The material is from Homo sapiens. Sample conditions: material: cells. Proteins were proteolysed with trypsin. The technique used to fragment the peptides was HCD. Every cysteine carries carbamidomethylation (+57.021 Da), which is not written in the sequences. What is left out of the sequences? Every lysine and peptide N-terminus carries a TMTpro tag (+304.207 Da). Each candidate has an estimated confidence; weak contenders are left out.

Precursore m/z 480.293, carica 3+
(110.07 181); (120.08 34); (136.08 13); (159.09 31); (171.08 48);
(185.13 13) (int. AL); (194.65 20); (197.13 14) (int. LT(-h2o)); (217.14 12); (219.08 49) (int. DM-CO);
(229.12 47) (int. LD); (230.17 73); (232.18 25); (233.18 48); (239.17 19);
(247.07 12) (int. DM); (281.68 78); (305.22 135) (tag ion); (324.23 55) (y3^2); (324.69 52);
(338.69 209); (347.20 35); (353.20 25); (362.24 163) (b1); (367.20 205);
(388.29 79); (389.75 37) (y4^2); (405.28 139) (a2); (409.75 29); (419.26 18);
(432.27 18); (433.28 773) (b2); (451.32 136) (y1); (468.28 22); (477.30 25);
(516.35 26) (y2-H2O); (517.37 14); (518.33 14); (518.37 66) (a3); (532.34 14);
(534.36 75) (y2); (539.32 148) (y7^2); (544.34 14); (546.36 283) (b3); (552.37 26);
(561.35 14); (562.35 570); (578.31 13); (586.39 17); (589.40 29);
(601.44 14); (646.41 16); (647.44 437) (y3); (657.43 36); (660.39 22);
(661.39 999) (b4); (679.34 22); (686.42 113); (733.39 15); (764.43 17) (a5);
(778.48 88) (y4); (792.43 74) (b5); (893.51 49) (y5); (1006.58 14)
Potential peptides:
1) GALDMLT(-h2o)K	probable, 90%
Formula: C52[13C]14H113N11[15N]4O17S; Theoretical neutral mass: 1437.8511 Da; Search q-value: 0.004; Source protein: L-xylulose reductase (DCXR, Q7Z4W1); Residues: 154-161; Stretches of unproven order: none